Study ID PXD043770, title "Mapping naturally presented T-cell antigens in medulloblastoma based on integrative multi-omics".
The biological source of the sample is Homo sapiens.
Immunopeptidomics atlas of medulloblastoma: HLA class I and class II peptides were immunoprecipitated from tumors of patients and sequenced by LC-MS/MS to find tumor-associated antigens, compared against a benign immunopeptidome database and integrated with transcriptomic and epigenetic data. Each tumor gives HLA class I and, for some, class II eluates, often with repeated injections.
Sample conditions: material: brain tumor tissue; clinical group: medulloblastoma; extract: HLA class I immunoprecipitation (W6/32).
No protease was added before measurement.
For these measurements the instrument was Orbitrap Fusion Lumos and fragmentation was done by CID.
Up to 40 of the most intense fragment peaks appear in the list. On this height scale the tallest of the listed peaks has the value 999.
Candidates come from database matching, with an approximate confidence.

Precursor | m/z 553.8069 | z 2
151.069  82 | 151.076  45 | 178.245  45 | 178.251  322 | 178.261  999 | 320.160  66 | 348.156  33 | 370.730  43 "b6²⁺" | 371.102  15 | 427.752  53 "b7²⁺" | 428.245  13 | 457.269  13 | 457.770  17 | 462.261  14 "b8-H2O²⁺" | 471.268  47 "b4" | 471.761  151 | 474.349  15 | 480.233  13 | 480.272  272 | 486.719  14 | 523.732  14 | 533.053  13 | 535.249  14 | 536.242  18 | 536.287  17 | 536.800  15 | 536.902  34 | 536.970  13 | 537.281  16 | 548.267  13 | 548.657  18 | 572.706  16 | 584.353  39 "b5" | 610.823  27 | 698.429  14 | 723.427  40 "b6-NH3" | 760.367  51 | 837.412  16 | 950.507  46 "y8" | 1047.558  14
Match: RLNSIRNSF
Confidence: 0.90
Other contenders: none close
PTMs: none | Elemental formula: C47H79N17O14 | Calculated monoisotopic mass: 1105.5992 Da | Precursor mass error: +0.0 ppm | Share of listed intensity explained: 10% | Cleavages seen: 5 of 8 | Protein: Serine/threonine-protein kinase BRSK1 (BRSK1, Q8TDC3) | Precursor neutral mass: 1105.599 Da | Residues whose order the peaks leave open: L2-S4, S8-F9